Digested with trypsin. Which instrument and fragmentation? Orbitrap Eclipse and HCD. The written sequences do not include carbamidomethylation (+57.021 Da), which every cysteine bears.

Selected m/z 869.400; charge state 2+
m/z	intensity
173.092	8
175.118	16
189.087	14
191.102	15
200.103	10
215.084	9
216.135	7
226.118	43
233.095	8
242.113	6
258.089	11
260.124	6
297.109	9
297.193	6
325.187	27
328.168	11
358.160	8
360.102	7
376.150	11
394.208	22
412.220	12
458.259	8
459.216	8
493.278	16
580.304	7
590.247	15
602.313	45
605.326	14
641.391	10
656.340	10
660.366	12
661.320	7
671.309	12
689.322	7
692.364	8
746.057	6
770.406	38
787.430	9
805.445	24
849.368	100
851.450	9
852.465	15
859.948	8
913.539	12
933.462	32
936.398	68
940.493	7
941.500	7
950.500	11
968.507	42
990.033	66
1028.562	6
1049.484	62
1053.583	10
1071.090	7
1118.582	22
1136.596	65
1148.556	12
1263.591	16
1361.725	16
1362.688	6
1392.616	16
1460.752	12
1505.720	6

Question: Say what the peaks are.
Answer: {"175.118": "y1 +R", "849.368": "y7", "936.398": "y8 +S", "1049.484": "y9 +L", "1148.556": "y10 +V", "1263.591": "y11 +D", "1392.616": "y12 +E", "1505.720": "y13 +I", "233.095": "b2 +MT", "590.247": "b5 +IED", "689.322": "b6 +V", "215.084": "b2-18", "328.168": "b3-18", "671.309": "b6-18", "661.320": "a6", "242.113": "internal SPG", "358.160": "internal IED"}

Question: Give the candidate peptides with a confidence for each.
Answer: MTIEDVLSPGTCVCR 0.99